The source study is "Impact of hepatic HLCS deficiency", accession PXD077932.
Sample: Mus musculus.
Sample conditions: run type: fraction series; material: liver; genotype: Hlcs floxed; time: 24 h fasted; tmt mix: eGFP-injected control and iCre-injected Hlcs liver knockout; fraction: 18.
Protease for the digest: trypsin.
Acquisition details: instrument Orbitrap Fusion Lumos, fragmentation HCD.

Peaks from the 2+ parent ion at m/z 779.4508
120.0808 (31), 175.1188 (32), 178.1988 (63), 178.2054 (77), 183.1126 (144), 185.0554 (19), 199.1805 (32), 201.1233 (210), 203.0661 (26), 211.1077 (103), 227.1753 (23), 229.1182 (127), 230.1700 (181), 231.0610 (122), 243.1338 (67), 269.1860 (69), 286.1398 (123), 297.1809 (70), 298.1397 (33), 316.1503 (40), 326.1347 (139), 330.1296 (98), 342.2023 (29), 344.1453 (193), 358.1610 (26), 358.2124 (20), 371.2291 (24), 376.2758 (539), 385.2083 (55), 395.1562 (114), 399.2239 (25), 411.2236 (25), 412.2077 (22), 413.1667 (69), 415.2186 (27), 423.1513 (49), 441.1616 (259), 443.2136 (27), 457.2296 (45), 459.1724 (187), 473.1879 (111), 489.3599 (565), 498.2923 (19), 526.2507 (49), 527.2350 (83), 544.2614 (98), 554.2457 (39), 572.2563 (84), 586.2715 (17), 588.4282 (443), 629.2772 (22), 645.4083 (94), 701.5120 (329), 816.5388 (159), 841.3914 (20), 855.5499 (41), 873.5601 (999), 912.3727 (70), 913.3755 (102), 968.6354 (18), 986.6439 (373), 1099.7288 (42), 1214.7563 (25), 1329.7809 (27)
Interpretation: EVDDLIGDIVLK(tmt)
Match confidence: high, 99%
Close rivals: n/a
Mass error: +0.4 ppm; Taxon: Mus musculus; Residues the ladder does not order: E1-V2
Peak annotations: 199.1805 is internal LI-28, 201.1233 is a2, 203.0661 is internal DD-28, 211.1077 is b2-18, 227.1753 is internal LI, 229.1182 is b2, 230.1700 is tag ion, 231.0610 is internal DD, 286.1398 is internal IGD, 316.1503 is a3, 326.1347 is b3-18, 330.1296 is internal VDD, 342.2023 is internal DLI, 344.1453 is b3, 376.2758 is y1, 385.2083 is internal GDIV, 399.2239 is internal DLIG, 441.1616 is b4-18, 443.2136 is internal VDDL, 457.2296 is internal DDLI, 459.1724 is b4, 489.3599 is y2, 544.2614 is a5, 554.2457 is b5-18, 572.2563 is b5, 588.4282 is y3, 701.5120 is y4, 816.5388 is y5, 855.5499 is y6-18, 873.5601 is y6, 968.6354 is y7-18, 986.6439 is y7, 1099.7288 is y8, 1214.7563 is y9, 1329.7809 is y10